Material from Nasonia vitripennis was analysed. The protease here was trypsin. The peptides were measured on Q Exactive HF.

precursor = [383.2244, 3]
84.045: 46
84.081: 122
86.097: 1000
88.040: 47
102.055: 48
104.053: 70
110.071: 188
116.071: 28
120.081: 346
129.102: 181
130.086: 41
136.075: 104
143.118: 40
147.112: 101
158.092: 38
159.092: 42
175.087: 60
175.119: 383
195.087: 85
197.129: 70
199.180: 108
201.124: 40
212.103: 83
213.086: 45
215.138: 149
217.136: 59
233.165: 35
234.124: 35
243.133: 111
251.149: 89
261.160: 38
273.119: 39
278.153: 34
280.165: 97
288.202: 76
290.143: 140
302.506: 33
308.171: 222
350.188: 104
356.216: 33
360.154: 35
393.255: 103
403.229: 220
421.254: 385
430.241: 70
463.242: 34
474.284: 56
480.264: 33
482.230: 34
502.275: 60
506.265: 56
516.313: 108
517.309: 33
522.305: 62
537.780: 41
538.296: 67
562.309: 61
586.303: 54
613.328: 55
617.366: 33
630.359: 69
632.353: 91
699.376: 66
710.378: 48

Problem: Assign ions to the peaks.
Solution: [(175.119, "y1"), (290.143, "y2"), (403.229, "y3"), (516.313, "y4"), (630.359, "y5"), (195.087, "b2"), (308.171, "b3"), (421.254, "b4"), (632.353, "b6"), (158.092, "y1-NH3"), (273.119, "y2-NH3"), (613.328, "y5-NH3"), (710.378, "y6-NH3"), (212.103, "PN internal"), (86.097, "imm(L/I)"), (88.040, "imm(D)"), (110.071, "imm(H)")]

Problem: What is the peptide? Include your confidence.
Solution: HGLIPNLLDR [almost certain, 99%]

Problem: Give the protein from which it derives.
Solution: Glycogen debranching enzyme (A0A7M7IZC2), residues 1205 to 1214 (not unique: other genes encoding it, 2).

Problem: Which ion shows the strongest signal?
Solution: The signal at m/z 86.097 is annotated imm(L/I): the immonium ion of leucine or isoleucine.

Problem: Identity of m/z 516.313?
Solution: m/z 516.313 represents y4, namely the last 4 residues (LLDR), charge 1+.